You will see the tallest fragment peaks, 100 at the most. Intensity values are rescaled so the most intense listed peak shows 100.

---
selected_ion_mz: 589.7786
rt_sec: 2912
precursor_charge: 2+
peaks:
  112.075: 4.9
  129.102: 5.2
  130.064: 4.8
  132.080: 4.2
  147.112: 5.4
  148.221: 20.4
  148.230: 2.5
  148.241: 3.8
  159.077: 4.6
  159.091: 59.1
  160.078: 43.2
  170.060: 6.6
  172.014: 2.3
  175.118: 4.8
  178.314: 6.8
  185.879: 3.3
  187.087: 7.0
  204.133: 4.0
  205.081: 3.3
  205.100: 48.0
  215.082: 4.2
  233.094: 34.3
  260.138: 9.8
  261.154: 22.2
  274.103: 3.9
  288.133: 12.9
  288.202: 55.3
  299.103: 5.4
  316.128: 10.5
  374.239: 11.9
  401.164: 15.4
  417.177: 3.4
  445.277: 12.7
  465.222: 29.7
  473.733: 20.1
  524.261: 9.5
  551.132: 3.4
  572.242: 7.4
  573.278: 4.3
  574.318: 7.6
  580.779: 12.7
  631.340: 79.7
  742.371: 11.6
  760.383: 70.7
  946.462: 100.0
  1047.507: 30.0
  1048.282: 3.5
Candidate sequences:
#1 MTWEGEALGGK: 0.99
Modifications: none; Chemical formula: C51H79N13O17S; Backbone bonds with an ion: 10 of 10; Observed mass: 1177.543 Da; Residues the ladder does not order: none
Explained peaks: 946.46 (y9), 631.34 (y7), 760.38 (y8), 159.09 (imm(W)), 205.10 (a2), 233.09 (b2), 1047.51 (y10), 465.22 (y9-NH3^2), 261.15 (y3), 473.73 (y9^2), 401.16 (b3-H2O), 288.13 (int TW), 445.28 (y5), 580.78 (parent-H2O^2), 374.24 (y4), 742.37 (y8-H2O), 316.13 (int WE), 260.14 (int TW-CO), 524.26 (y10^2), 574.32 (y6), 147.11 (y1), 129.10 (y1-H2O), 215.08 (b2-H2O), 204.13 (y2), 417.18 (int TWE)

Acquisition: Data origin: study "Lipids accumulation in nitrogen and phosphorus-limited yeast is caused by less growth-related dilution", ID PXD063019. Species in the dataset: Yarrowia lipolytica and Rhodotorula toruloides. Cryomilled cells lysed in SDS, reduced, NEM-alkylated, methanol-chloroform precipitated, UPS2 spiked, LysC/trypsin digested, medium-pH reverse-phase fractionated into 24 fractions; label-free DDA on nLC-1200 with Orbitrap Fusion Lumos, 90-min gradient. Conditions of this sample: strain: IFO0880; material: cells; method: label-free data-dependent acquisition, Orbitrap Fusion Lumos. The peptides come from proteins digested with trypsin. Fragmentation mode: HCD.